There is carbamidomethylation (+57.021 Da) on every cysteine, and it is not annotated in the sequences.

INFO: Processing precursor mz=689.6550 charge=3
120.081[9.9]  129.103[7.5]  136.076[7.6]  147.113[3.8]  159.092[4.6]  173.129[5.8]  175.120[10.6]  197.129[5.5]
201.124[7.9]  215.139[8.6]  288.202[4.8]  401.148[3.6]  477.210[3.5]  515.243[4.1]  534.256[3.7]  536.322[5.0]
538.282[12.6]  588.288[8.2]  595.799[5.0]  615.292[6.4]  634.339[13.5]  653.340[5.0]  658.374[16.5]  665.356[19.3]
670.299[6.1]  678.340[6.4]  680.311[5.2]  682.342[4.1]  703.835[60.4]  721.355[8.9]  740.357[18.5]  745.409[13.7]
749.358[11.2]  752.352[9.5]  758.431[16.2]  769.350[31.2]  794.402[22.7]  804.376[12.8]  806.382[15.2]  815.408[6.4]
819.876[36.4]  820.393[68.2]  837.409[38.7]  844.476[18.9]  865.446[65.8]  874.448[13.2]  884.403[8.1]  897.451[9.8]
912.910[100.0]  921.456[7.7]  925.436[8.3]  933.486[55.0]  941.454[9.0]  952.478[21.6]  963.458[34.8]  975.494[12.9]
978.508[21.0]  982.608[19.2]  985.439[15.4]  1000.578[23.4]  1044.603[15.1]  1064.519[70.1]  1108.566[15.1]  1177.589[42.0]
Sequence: ELGETMSEDELREMLER (high)
PTMs: none; Monoisotopic mass: 2065.9296 Da; Precursor mass error: +6.5 ppm; Bonds covered: 8 of 16; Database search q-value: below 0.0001; Species: Toxoplasma gondii; Residues whose order the peaks leave open: E1-L2, S7-E8, E10-E16
Assigned peaks:
120.081[9.9](n/a)  129.103[7.5](n/a)  136.076[7.6](n/a)  147.113[3.8](n/a)  159.092[4.6](n/a)  173.129[5.8](n/a)  175.120[10.6](y1)  197.129[5.5](n/a)
201.124[7.9](n/a)  215.139[8.6](a2)  288.202[4.8](n/a)  401.148[3.6](n/a)  477.210[3.5](n/a)  515.243[4.1](n/a)  534.256[3.7](n/a)  536.322[5.0](n/a)
538.282[12.6](y8++)  588.288[8.2](n/a)  595.799[5.0](y9++)  615.292[6.4](n/a)  634.339[13.5](n/a)  653.340[5.0](n/a)  658.374[16.5](n/a)  665.356[19.3](n/a)
670.299[6.1](n/a)  678.340[6.4](n/a)  680.311[5.2](n/a)  682.342[4.1](n/a)  703.835[60.4](y11++)  721.355[8.9](n/a)  740.357[18.5](n/a)  745.409[13.7](n/a)
749.358[11.2](n/a)  752.352[9.5](n/a)  758.431[16.2](n/a)  769.350[31.2](y12++)  794.402[22.7](n/a)  804.376[12.8](n/a)  806.382[15.2](n/a)  815.408[6.4](y6-H2O)
819.876[36.4](y13++)  820.393[68.2](n/a)  837.409[38.7](n/a)  844.476[18.9](n/a)  865.446[65.8](n/a)  874.448[13.2](n/a)  884.403[8.1](y14++)  897.451[9.8](n/a)
912.910[100.0](y15++)  921.456[7.7](n/a)  925.436[8.3](n/a)  933.486[55.0](n/a)  941.454[9.0](n/a)  952.478[21.6](n/a)  963.458[34.8](n/a)  975.494[12.9](n/a)
978.508[21.0](n/a)  982.608[19.2](n/a)  985.439[15.4](n/a)  1000.578[23.4](n/a)  1044.603[15.1](n/a)  1064.519[70.1](n/a)  1108.566[15.1](n/a)  1177.589[42.0](n/a)
Likely co-fragmented peptide: TVLMLADQMISR (2+), giving 201.124 [b2], 634.339 [y5], 749.358 [y6], 933.486 [y8], 1064.519 [y9]

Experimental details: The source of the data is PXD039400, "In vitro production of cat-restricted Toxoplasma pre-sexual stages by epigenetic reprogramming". Species listed for the study: Homo sapiens and Toxoplasma gondii RH. Experimental condition: strain: RH AP2XII-1 mAID / AP2XI-2 mAID; material: infected human foreskin fibroblast cells; genotype: AP2XII-1 and AP2XI-2 conditional double knockdown (auxin-inducible degron); treatment: indole-3-acetic acid (AP2 depletion); time: 48 h; medium: DMEM with 10% fetal bovine serum. Peptides were generated by digestion with trypsin. Source instrument: Q Exactive HF.